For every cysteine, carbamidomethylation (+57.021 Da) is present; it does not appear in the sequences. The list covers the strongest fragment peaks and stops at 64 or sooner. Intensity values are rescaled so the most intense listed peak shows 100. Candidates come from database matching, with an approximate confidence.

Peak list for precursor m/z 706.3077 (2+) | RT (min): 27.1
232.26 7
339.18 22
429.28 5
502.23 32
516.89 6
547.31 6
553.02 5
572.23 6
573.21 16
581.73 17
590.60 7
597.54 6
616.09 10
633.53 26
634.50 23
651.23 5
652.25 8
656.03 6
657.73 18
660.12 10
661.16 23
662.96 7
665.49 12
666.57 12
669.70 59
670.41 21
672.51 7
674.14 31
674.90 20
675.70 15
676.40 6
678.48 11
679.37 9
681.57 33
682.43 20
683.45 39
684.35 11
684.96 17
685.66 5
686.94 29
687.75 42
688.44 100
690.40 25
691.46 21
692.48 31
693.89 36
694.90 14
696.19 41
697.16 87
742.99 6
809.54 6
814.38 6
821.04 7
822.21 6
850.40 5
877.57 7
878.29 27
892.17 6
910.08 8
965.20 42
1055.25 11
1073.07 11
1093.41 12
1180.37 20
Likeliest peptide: CASQSGM[Oxidation]TAYGTR[Label:13C(6)] (high)
Formula: C48[13C]6H88N18O22S2; Calculated mass: 1410.5963 Da; Intensity explained: 29%; Bond coverage: 8 of 12; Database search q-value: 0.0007; Species: Mus musculus; Observed mass: 1410.601 Da; Order not fixed by the main ion series: C1-A2, G6-M7, G11-R13
Fragment ions: {"y3": 339.18, "y4": 502.23, "b5-NH3": 516.89, "y10^2": 547.31, "y5": 573.21, "y11^2": 590.60, "y6": 674.14, "prec-H2O^2": 697.16, "y8": 878.29, "b9-H2O": 892.17, "b9": 910.08, "y9": 965.20, "b10-H2O": 1055.25, "b10": 1073.07, "y10": 1093.41, "y11": 1180.37}

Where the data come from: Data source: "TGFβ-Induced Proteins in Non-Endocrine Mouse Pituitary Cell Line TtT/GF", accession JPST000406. Sample organism: Mus musculus. The sample: strain: TtT/GF; material: cultured cells; silac mix: vehicle (light) and SB431542 TGFβ receptor I inhibitor (heavy); fraction: fraction 18. The proteins underwent trypsin digestion. Data were collected on LTQ Orbitrap. MS2 resolution: low (0.5 m/z tolerance).